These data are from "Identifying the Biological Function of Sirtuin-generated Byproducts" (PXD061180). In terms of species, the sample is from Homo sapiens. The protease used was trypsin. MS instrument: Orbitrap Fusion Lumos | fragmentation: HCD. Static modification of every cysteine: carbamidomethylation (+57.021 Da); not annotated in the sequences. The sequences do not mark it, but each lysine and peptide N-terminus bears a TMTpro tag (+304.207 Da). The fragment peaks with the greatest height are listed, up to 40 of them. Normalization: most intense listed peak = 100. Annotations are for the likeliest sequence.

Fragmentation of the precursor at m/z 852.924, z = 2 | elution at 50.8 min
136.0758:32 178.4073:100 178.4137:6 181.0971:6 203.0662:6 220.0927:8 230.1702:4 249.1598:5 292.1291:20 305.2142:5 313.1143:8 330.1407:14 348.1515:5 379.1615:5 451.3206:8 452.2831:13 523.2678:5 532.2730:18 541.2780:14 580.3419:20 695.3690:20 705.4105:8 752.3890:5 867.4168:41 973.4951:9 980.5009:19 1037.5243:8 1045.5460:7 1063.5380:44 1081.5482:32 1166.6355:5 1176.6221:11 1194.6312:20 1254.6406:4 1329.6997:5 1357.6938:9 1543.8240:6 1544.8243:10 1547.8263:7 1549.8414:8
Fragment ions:
136.0758 → imm Y
203.0662 → y2-NH3+
220.0927 → y2+
292.1291 → internal YQ
305.2142 → cleaved tag
330.1407 → y3-H2O+
348.1515 → y3+
379.1615 → internal YQS
452.2831 → b1+
580.3419 → b2+
695.3690 → b3+
752.3890 → b4+
867.4168 → b5+
980.5009 → b6+
1063.5380 → b7-H2O+
1081.5482 → b7+
1166.6355 → a8+
1176.6221 → b8-H2O+
1194.6312 → b8+
1329.6997 → a9+
1357.6938 → b9+
Interpretation: FQDGDLTLYQSN (confident)
Molecular formula: C69[13C]7H114N16[15N]2O26 | Matched intensity: 58% | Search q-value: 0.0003 | Source protein: Glutathione S-transferase P (GSTP1, P09211) | Protein positions: 56-67 | Organism: Homo sapiens | Neutral mass: 1703.833 Da | Peptide ends: one end was not made by the enzyme | Order not fixed by the main ion series: S11-N12